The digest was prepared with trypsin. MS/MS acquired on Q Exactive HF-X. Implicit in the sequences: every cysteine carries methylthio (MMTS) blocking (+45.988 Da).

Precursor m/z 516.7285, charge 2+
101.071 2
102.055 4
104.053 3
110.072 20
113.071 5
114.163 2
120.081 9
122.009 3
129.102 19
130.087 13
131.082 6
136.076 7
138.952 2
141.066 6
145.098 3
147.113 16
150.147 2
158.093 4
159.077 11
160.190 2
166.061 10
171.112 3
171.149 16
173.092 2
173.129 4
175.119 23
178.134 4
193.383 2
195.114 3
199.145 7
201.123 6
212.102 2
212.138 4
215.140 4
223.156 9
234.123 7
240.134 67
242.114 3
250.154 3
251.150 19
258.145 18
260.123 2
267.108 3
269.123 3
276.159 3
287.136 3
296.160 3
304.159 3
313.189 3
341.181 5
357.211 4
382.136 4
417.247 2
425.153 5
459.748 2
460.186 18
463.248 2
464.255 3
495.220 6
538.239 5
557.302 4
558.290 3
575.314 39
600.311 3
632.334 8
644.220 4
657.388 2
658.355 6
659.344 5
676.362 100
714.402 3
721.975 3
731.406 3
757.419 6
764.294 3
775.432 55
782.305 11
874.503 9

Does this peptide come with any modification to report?
No, none to report.

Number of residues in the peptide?
Residue count: 8.

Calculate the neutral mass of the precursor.
In daltons, 1031.442, from (m/z − 1.00728) × 2.

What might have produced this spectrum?
  LHEDLCEK, probability 99%

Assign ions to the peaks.
147.113: y1 +K, 276.159: y2 +E, 425.153: y3 +C, 538.239: y4 +L, 782.305: y6 +ED, 460.186: y7²⁺ +H, 251.150: b2 +LH, 495.220: b4 +ED, 129.102: y1-H2O, 130.087: y1-NH3, 258.145: y2-H2O, 764.294: y6-H2O, 223.156: a2, 382.136: HED internal, 102.055: Imm-E, 110.072: Imm-H

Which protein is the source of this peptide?
Leucine-rich repeat-containing protein 47 (LRRC47, Q8N1G4), residues 362 to 369.

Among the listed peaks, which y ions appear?
y1, y2, y3, y4, y6 and y7.

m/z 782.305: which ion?
The signal at m/z 782.305 corresponds to y6, namely the last 6 residues (EDLCEK), charge 1+.